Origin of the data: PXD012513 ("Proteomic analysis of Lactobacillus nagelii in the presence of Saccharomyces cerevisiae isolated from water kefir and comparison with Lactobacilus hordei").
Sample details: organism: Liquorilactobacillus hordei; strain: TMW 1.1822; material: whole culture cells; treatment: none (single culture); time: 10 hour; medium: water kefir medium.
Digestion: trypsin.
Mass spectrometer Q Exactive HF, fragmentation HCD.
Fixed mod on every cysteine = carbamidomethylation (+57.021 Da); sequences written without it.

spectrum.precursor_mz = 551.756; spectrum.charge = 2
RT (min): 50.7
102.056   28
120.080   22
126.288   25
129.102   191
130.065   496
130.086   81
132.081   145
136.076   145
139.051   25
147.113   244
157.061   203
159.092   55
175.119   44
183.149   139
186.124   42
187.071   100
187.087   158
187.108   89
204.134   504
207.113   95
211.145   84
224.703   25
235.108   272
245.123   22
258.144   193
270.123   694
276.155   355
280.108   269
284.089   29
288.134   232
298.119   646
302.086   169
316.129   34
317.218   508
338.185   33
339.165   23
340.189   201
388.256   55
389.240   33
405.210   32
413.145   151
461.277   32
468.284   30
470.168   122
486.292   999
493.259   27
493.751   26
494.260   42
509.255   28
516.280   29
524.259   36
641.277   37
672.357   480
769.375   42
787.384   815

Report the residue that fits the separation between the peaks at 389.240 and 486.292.
Spacing 97.052 -> proline (P), residue mass 97.053.

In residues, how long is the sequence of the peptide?
Residue count: 9.

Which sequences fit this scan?
EWDGEPIEK - near certain, 99%

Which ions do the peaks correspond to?
- 147.113: y1
- 276.155: y2
- 389.240: y3
- 486.292: y4
- 672.357: y6
- 787.384: y7
- 316.129: b2
- 129.102: y1-H2O
- 130.086: y1-NH3
- 258.144: y2-H2O
- 468.284: y4-H2O
- 769.375: y7-H2O
- 298.119: b2-H2O
- 413.145: b3-H2O
- 470.168: b4-H2O
- 102.056: a1
- 288.134: a2
- 183.149: PI-CO internal
- 187.071: GE internal
- 211.145: PI internal
- 340.189: EPI internal
- 159.092: imm. W

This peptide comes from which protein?
Probable phosphoketolase (BSQ49_05445, A0A3Q8CC37, Liquorilactobacillus hordei), residues 293 to 301.